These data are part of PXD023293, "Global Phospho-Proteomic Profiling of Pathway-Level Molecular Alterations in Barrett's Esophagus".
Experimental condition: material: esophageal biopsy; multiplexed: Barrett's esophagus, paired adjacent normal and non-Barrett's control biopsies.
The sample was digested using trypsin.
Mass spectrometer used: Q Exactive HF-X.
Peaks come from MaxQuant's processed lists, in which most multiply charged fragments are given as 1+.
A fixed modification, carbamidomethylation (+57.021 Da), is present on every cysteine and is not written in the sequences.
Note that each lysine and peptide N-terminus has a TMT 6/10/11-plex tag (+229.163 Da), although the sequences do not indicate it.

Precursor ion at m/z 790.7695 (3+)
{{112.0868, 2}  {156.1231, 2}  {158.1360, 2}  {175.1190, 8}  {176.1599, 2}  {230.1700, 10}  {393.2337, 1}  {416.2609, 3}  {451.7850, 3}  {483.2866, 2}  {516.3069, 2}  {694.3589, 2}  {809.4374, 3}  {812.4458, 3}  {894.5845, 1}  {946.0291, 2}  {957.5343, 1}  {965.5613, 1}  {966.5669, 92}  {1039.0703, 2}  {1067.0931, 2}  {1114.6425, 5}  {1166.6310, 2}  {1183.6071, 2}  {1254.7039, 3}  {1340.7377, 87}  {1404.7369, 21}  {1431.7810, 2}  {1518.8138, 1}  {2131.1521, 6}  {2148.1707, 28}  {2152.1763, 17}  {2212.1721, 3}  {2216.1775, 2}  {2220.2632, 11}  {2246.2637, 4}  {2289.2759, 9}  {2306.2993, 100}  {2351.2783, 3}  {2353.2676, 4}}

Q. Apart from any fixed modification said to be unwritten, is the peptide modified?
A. Yes, the following: oxidation on M7.

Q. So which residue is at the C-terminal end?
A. That is arginine (R).

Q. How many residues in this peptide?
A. Peptide length = 13 residues.

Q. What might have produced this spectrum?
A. YKTDPEM[Oxidation]EKELQR
Confidence: very strong, 99%

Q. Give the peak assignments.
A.
b4+: 966.57
y9-CH4SO+: 1340.74
y9+: 1404.74
intact tag: 230.17
y1+: 175.12
y7-CH4SO+: 1114.64
y5++: 451.79
y3+: 416.26
y9-NH3++: 694.36
Imm-R-NH3: 112.09
y6++: 516.31
b1+: 393.23